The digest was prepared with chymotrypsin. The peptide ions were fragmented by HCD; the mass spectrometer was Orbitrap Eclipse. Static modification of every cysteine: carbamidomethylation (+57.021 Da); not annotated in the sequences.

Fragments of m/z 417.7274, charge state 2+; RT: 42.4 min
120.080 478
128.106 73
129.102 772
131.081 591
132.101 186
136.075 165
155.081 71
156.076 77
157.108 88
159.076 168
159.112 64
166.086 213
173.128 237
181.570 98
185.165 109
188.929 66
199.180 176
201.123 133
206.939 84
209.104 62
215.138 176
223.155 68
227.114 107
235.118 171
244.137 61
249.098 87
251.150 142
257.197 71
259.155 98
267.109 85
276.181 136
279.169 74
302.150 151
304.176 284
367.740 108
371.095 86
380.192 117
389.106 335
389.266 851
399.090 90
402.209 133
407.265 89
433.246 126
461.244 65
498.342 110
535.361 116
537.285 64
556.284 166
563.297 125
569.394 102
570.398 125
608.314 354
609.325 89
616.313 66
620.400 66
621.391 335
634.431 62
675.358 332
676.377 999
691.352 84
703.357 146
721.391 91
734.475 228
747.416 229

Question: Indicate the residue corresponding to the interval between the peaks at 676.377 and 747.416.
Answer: The gap is 71.039, which matches alanine (A), residue mass 71.037.

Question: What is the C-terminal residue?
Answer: The residue is leucine or isoleucine (L/I).

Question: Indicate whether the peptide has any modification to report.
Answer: None.

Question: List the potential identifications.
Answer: SASRPGFL [secure]

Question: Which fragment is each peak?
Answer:
mz,ion
132.101,y1
279.169,y2
433.246,y4
676.377,y6
747.416,y7
159.076,b2
402.209,b4
556.284,b6
703.357,b7
131.081,a2
675.358,a7
302.150,internal PGF
120.080,immonium F

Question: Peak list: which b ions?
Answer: b2, b4, b6 and b7.